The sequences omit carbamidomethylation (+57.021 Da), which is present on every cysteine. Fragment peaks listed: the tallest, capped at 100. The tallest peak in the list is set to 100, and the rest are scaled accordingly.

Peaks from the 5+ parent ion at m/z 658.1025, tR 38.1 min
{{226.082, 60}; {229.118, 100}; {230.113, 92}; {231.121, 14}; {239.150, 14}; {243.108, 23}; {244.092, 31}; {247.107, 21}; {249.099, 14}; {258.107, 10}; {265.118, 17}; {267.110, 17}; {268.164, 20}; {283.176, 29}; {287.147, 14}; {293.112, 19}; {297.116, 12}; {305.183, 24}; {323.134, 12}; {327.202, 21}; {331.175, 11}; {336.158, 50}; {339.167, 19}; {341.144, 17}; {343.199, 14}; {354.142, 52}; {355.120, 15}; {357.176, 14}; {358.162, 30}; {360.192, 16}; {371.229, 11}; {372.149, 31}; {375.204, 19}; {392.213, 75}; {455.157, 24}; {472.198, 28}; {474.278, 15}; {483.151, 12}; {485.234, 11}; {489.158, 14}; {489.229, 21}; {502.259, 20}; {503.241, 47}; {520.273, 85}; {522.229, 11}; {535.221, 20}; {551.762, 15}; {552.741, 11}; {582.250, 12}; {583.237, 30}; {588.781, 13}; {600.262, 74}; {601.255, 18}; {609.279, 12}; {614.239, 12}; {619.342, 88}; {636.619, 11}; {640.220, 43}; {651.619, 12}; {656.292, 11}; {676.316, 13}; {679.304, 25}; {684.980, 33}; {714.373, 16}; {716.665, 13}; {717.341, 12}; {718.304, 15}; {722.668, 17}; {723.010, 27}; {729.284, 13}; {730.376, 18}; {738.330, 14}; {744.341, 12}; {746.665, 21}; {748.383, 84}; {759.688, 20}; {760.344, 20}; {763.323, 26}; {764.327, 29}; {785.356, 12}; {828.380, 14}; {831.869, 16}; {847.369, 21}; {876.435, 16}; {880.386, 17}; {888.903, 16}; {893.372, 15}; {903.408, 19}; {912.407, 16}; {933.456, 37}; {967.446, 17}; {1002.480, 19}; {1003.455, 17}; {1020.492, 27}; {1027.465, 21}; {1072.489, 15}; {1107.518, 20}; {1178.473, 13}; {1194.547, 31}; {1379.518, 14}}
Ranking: {"DIENQYETQITQIEHEVSSSGQEVQSSAK + a sodium ion in place of a proton (+21.982 Da) (site open)": "90%"}
Organism: Homo sapiens
Measured neutral mass: 3285.476 Da
Annotation:
- 229.118: b2
- 230.113: int(TQ)
- 619.342: y6
- 520.273: y5
- 748.383: y7
- 392.213: y4
- 600.262: b5
- 226.082: int(EN-H2O)
- 354.142: int(ENQ-H2O)
- 503.241: y5-NH3
- 933.456: y9
- 684.980: y19 3+
- 1194.547: y12
- 372.149: int(ENQ)
- 244.092: int(EN)
- 583.237: b5-NH3
- 358.162: b3
- 472.198: b4
- 1020.492: y10
- 763.323: b6
- 305.183: y3
- 243.108: int(NQ)
- 847.369: y16-NH3 2+
- 502.259: y5-H2O
- 1107.518: y11
- 1002.480: y10-H2O
- 339.167: int(IEN-H2O)
- 903.408: y17-H2O 2+
- 293.112: int(YE)
- 730.376: y7-H2O
- 967.446: y18-H2O 2+
- 1003.455: y10-NH3
- 267.110: int(HE)
- 265.118: int(YE-CO)
- 722.668: y20 3+
- 912.407: y17 2+
- 876.435: y8
- 343.199: int(TQI)
- 249.099: int(HE-H2O)
- 357.176: int(IEN)
- 588.781: y12-H2O 2+
- 582.250: b5-H2O
- 485.234: int(IENQ)
- 258.107: int(QE)

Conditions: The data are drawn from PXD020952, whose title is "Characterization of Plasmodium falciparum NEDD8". organism=Plasmodium falciparum D10. Sample conditions: strain: D10; material: asexual erythrocytic stage parasites (saponin-isolated); treatment: anti-HA immunoprecipitation; medium: RPMI1640-albumax in human erythrocytes; time: asynchronous culture; extract: anti-HA immunoprecipitate, in-gel trypsin digest. The digesting enzyme was trypsin. The peptide ions were fragmented by HCD; the mass spectrometer was Q Exactive HF.